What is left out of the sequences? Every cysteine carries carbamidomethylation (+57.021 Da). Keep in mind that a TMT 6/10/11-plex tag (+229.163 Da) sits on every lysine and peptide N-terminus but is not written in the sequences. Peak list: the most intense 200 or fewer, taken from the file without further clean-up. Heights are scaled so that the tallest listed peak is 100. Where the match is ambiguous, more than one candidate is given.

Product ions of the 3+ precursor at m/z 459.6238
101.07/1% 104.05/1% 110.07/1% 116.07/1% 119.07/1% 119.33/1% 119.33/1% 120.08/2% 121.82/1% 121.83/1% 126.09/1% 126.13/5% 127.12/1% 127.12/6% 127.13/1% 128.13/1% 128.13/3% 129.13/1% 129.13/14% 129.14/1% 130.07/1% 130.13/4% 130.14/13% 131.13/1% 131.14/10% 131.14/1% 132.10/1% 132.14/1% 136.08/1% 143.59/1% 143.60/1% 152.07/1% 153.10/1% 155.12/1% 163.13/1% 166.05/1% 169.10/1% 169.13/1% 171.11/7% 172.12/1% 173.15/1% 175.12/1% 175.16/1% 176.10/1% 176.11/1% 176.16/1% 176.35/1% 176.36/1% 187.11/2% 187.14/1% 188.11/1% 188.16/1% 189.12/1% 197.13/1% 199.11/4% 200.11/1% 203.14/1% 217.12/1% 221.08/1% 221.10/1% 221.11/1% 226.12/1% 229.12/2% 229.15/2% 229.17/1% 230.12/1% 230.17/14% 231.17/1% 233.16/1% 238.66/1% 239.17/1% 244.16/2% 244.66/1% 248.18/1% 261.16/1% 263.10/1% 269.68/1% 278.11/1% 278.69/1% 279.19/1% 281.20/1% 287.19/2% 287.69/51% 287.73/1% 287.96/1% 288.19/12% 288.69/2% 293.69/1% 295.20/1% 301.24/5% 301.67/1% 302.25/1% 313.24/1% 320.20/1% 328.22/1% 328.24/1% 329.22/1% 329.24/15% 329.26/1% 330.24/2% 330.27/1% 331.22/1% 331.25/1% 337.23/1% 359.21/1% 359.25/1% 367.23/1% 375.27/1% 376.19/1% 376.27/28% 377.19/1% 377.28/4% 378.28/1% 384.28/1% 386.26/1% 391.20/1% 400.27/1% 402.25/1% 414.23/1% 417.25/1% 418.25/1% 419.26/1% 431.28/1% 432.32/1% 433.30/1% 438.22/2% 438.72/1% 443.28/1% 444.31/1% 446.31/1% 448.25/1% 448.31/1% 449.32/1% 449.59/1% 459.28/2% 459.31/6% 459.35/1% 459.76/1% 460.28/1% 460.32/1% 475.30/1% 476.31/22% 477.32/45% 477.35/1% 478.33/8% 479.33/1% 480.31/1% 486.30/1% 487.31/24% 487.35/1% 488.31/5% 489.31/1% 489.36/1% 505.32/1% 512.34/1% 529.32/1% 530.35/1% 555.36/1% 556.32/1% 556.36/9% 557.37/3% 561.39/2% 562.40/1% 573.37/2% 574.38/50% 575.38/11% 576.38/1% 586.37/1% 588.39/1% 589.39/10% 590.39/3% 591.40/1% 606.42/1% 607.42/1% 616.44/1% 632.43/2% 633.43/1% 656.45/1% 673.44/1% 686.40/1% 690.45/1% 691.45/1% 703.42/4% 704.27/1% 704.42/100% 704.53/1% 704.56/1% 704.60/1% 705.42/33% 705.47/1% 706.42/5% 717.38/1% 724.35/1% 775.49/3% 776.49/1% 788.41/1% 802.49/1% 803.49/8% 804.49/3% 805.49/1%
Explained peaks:
| m/z | ion |
|---|---|
| 120.08 | Imm-F |
| 126.13 | reporter |
| 127.12 | reporter |
| 127.12 | reporter |
| 127.13 | reporter |
| 128.13 | reporter |
| 128.13 | reporter |
| 129.13 | reporter |
| 129.13 | reporter |
| 129.14 | reporter |
| 130.13 | reporter |
| 130.14 | reporter |
| 131.13 | reporter |
| 131.14 | reporter |
| 131.14 | reporter |
| 132.14 | reporter M+1 |
| 169.13 | int. VP-CO |
| 171.11 | int. PT-CO |
| 172.12 | int. PT-CO M+1 |
| 197.13 | int. VP |
| 199.11 | int. PT |
| 200.11 | int. PT M+1 |
| 229.12 | int. ID |
| 230.12 | int. ID M+1 |
| 230.17 | intact tag |
| 231.17 | intact tag M+1 |
| 233.16 | int. FI-CO |
| 239.17 | y2++ |
| 261.16 | int. FI |
| 278.69 | y3-H2O++ |
| 279.19 | y3-H2O++ M+1 |
| 287.69 | y3++ |
| 288.19 | y3++ M+1 |
| 288.69 | y3++ M+2 |
| 301.24 | a1 |
| 302.25 | a1 M+1 |
| 328.22 | y4-H2O++ |
| 329.24 | b1 |
| 330.24 | b1 M+1 |
| 337.23 | y4++ |
| 359.25 | y1-NH3 |
| 376.19 | int. FID |
| 376.27 | y1 |
| 377.19 | int. FID M+1 |
| 377.28 | y1 M+1 |
| 378.28 | y1 M+2 |
| 448.31 | a2 |
| 449.32 | a2 M+1 |
| 459.31 | y2-H2O |
| 476.31 | b2 |
| 477.32 | y2 |
| 478.33 | y2 M+1 |
| 479.33 | y2 M+2 |
| 556.36 | y3-H2O |
| 557.37 | y3-H2O M+1 |
| 561.39 | a3 |
| 562.40 | a3 M+1 |
| 574.38 | y3 |
| 575.38 | y3 M+1 |
| 576.38 | y3 M+2 |
| 589.39 | b3 |
| 590.39 | b3 M+1 |
| 591.40 | b3 M+2 |
| 673.44 | y4 |
| 704.42 | b4 |
| 775.49 | a5 |
| 776.49 | a5 M+1 |
| 803.49 | b5 |
| 804.49 | b5 M+1 |
| 805.49 | b5 M+2 |
Peptide: VFIDVPTK
How sure: almost certain, 99%
PTMs: only the fixed ones | Chemical formula: C60[13C]8H111N11[15N]2O16 | Share of listed intensity explained: 79% | Cleavages seen: 7 of 7 | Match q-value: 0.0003 | Protein: Uncharacterized protein (E8L03_18210, A0ABX6NL32) | Location: 47-54 | Species: Oceanidesulfovibrio marinus | Measured neutral mass: 1375.850 Da | Residues the ladder does not order: none

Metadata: The biological material was derived from Oceanidesulfovibrio marinus. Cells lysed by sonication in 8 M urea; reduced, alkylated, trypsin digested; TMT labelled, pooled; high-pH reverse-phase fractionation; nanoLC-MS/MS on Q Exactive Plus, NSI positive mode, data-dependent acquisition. The sample: run type: fraction series; strain: CS1; material: cells. Protein cleavage by trypsin. Which instrument and fragmentation? Q Exactive Plus and HCD.